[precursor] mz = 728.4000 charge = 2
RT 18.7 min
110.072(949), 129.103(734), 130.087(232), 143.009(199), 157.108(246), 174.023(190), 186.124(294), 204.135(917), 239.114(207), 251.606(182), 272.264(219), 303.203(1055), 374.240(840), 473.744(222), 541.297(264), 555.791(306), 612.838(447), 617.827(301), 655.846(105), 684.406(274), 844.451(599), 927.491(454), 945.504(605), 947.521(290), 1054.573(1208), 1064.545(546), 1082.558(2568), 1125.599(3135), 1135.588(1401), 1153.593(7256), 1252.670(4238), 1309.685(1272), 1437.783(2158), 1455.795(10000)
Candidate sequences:
1) RITKESETHAVGK (99%)
Modified residues: none
Theoretical neutral mass: 1454.7841 Da
Precursor mass error: +0.9 ppm
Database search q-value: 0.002
Protein: Dentin sialophosphoprotein (DSPP, Q9NZW4)
Location: 358-370
Neutral mass: 1454.785 Da
Order not fixed by the main ion series: R1-E7
Labelled peaks: 204.135 (y2), 303.203 (y3), 374.240 (y4), 844.451 (b7), 945.504 (b8), 1082.558 (b9), 1153.593 (b10), 1252.670 (b11), 1309.685 (b12), 129.103 (y1-H2O), 130.087 (y1-NH3), 186.124 (y2-H2O), 927.491 (b8-H2O), 1064.545 (b9-H2O), 1135.588 (b10-H2O), 617.827 (b11-H2O^2+), 1125.599 (a10), 1455.795 (precursor), 239.114 (int TH), 110.072 (immonium H)

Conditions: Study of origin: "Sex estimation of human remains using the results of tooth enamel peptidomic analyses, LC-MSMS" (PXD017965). The sample is from Homo sapiens. Sample details: material: tooth enamel (archaeological remains). No protease step here; the peptides were measured undigested. Data were collected on Q Exactive.